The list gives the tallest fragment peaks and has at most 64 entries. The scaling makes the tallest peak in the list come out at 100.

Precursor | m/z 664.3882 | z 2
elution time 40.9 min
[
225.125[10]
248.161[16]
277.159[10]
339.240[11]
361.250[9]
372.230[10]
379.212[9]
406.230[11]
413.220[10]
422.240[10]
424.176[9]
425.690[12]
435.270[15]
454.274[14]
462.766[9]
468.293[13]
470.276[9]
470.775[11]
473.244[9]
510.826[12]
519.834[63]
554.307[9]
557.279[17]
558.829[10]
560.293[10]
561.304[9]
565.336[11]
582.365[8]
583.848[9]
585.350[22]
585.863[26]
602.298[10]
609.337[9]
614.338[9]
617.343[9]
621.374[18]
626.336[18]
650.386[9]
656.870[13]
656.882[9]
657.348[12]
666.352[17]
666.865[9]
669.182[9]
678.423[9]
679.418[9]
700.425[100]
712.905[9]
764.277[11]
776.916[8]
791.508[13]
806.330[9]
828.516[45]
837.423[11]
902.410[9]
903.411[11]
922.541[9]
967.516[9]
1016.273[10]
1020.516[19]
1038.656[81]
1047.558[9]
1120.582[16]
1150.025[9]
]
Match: SAMPLKPELITK
Conf.: 99%
Chemical formula: C60H106N14O17S
Mass error: +2.8 ppm
Matched intensity: 43%
Backbone bonds with an ion: 6 of 11
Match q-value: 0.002
Neutral mass: 1326.762 Da
Stretches of unproven order: S1-A2, P4-L5, P7-L9, T11-K12
Fragment matches:
  248.161 y2
  361.250 y3
  700.425 y6
  828.516 y7
  1038.656 y9
  519.834 y9++
  585.350 y10++
  967.516 b9
  510.826 y9-H2O++
  837.423 b8-NH3
  339.240 internal PLK
  413.220 internal AMPL
  470.276 internal MPLK
  565.336 internal PLKPE
  678.423 internal PLKPEL

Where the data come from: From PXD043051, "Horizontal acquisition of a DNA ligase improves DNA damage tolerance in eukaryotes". Sample organism: Adineta vaga. Experimental condition: material: whole animal soluble protein extract. The proteins had been digested by trypsin. The instrument used was timsTOF Pro.